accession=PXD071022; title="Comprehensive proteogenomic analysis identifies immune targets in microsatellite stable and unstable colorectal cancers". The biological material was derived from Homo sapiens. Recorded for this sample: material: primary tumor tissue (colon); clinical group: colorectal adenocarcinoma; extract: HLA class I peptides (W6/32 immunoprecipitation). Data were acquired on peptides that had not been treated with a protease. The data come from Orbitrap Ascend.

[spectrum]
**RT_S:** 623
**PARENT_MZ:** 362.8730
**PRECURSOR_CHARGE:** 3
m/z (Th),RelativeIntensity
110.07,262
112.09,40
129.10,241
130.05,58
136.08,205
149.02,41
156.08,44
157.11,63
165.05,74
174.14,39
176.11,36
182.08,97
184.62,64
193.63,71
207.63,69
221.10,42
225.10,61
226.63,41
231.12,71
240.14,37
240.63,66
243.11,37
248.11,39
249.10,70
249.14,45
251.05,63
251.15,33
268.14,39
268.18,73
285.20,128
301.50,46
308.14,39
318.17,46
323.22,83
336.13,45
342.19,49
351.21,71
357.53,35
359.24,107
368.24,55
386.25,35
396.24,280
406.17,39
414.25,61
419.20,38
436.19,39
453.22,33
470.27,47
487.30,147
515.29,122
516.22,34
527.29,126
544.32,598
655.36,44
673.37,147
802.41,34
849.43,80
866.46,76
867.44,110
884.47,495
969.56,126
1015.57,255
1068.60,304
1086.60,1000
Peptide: RKEEGQRLA, probability 0.99
Mods: none; Matched intensity: 52%; Cleavages seen: 6 of 8; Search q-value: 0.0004; Measured neutral mass: 1085.597 Da; Stretches of unproven order: R1-K2, L8-A9
What each peak is:
- 359.24: y3
- 487.30: y4
- 544.32: y5
- 673.37: y6
- 802.41: y7
- 268.14: y7^3
- 285.20: b2
- 414.25: b3
- 207.63: b3^2
- 884.47: b7
- 470.27: y4-NH3
- 527.29: y5-NH3
- 655.36: y6-H2O
- 268.18: b2-NH3
- 396.24: b3-H2O
- 866.46: b7-H2O
- 867.44: b7-NH3
- 386.25: a3
- 1086.60: parent
- 342.19: GQR internal
- 112.09: imm. R-NH3